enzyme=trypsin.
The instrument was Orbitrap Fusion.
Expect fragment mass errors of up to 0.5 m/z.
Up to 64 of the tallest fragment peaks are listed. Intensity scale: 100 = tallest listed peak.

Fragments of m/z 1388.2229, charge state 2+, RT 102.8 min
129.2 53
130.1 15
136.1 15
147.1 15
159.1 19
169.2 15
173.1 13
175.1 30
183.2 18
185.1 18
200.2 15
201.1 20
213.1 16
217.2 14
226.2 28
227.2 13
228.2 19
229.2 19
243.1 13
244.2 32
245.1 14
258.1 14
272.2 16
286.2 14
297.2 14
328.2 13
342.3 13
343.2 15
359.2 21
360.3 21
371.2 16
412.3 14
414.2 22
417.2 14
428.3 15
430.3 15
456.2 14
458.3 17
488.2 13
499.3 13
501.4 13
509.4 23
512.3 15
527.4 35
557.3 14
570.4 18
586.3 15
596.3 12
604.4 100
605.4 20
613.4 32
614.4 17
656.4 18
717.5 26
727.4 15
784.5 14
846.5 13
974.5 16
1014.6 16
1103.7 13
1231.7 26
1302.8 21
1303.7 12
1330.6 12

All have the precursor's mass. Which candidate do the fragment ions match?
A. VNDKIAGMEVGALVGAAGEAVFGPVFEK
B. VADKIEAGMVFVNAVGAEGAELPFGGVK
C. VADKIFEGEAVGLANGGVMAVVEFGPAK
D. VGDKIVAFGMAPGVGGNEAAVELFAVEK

Choose B, VADKIEAGMVFVNAVGAEGAELPFGGVK. Compare the matched b and y ions: 4 for A, 17 for B, 7 for C and 3 for D.

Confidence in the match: firm, 99%
Annotated peaks:
129.2: y_1-H2O
147.1: y_1
228.2: y_2-H2O
258.1: a_3
286.2: b_3
342.3: y_4-H2O
343.2: y_4-NH3
360.3: y_4
414.2: b_4
499.3: a_5
509.4: b_5-H2O
527.4: b_5
586.3: y_6-H2O
604.4: y_6
605.4: y_6 isotope
656.4: b_6
717.5: y_7
727.4: b_7
784.5: b_8
846.5: y_8
974.5: y_10
1014.6: b_10
1103.7: y_11
1231.7: y_13
1330.6: y_14